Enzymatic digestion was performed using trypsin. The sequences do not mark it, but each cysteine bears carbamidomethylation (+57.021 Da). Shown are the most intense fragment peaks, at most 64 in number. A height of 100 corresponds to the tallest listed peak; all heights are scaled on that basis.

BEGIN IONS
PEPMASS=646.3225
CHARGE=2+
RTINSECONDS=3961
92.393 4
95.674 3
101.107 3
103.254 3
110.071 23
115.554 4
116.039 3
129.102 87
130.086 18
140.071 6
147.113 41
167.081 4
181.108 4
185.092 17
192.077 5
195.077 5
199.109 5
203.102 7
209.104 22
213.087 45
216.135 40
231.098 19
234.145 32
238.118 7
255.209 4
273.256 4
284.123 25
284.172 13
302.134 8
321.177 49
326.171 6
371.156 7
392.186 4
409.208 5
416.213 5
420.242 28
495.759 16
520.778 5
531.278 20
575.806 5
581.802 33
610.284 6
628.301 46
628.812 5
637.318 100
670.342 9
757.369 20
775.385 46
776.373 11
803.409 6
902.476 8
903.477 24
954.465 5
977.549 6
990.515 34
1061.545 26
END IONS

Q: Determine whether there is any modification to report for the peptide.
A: Nope.

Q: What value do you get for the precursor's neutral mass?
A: In daltons, 1290.630, from (m/z − 1.00728) × 2.

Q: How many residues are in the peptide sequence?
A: Residue count: 12.

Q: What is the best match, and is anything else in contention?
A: ETASKEPEVSSK
Confidence: near certain

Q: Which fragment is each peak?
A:
637.318: prec-H2O++
129.102: y1-H2O
321.177: y3
628.301: b6-H2O
775.385: y7
213.087: b2-H2O
147.113: y1
216.135: y2-H2O
990.515: y9
581.802: y11++
234.145: y2
420.242: y4
1061.545: y10
284.123: b3-H2O
903.477: y8
757.369: y7-H2O
531.278: y10++
231.098: b2
130.086: y1-NH3
495.759: y9++
302.134: b3
371.156: b4-H2O
203.102: a2
326.171: internal-PEV
416.213: internal-ASKE
101.107: immonium K

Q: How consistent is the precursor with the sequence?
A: Theoretical m/z 646.3224; mass error +0.1 ppm.